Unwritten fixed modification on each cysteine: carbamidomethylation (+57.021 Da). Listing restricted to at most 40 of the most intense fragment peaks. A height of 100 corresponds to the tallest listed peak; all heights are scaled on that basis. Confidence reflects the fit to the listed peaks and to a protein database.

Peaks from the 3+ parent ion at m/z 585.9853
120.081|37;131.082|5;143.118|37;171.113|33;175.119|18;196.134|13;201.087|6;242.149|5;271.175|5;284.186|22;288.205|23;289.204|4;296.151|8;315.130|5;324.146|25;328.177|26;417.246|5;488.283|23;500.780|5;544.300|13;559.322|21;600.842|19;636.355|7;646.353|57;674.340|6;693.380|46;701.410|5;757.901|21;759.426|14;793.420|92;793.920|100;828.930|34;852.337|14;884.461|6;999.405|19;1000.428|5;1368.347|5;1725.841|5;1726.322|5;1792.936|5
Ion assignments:
y1+: 175.119
y5+: 701.410
y8++: 500.780
y9++: 544.300
y10++: 600.842
y11++: 636.355
y12++: 693.380
y13++: 757.901
y14++: 793.420
y15++: 828.930
b2+: 171.113
b3+: 242.149
y7-NH3+: 884.461
a2+: 143.118
internal-AE: 201.087
internal-AEN: 315.130
y14++ isotope: 793.920
Candidate: VAAENALSVAEEQIRR, 0.99
Formula: C73H126N24O26
Explained intensity: 56%
Backbone bonds with an ion: 10 of 15
From protein: Golgin subfamily B member 1 (GOLGB1, Q14789)
Location: 3165-3180
Species: Homo sapiens
Neutral mass: 1754.934 Da
Order taken from the database: V9-E11, E12-R15

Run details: The sample analysed here came from Homo sapiens. Proteins were subjected to digestion with trypsin. Peptides were fragmented with HCD.